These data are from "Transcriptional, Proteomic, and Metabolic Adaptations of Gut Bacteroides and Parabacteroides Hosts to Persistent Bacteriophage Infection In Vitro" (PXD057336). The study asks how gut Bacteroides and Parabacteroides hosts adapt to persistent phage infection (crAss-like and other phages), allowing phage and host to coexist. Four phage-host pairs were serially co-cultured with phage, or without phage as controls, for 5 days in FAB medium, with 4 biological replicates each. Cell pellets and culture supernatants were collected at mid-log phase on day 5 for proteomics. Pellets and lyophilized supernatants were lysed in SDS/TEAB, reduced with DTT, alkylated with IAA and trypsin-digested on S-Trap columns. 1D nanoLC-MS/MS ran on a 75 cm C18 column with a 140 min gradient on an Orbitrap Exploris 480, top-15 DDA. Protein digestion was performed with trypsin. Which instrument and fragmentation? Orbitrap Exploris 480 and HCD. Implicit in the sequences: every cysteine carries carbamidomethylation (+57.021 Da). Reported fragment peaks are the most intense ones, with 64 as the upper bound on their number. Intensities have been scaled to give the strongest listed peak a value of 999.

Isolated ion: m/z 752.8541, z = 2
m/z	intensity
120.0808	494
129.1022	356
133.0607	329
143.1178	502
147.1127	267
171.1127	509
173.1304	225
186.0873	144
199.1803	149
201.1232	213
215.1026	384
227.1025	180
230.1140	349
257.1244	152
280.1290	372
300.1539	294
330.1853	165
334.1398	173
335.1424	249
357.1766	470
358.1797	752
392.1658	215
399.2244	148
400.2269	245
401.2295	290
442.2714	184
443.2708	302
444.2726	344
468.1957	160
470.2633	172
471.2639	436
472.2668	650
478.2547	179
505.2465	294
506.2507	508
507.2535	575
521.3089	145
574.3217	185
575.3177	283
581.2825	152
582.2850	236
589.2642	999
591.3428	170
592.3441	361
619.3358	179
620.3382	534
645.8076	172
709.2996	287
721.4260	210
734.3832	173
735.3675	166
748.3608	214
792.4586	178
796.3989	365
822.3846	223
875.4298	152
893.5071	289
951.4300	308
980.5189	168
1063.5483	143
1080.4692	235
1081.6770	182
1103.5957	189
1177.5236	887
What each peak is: y1+ +K 147.1127, y6+ 709.2996, y7+ +L 822.3846, y8+ +E 951.4300, y9+ +E 1080.4692, y10+ +P 1177.5236, y10++ 589.2642, y11++ +L 645.8076, b2+ +VD 215.1026, y1-H2O+ 129.1022
Candidate: VDLPEELACEAMK, secure
Mods: only the fixed ones; Elemental formula: C63H105N15O23S2; Share of listed intensity explained: 21%; Cleavages seen: 7 of 12; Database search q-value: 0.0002; Observed mass: 1503.694 Da; Order taken from the database: V1-D2, A8-M12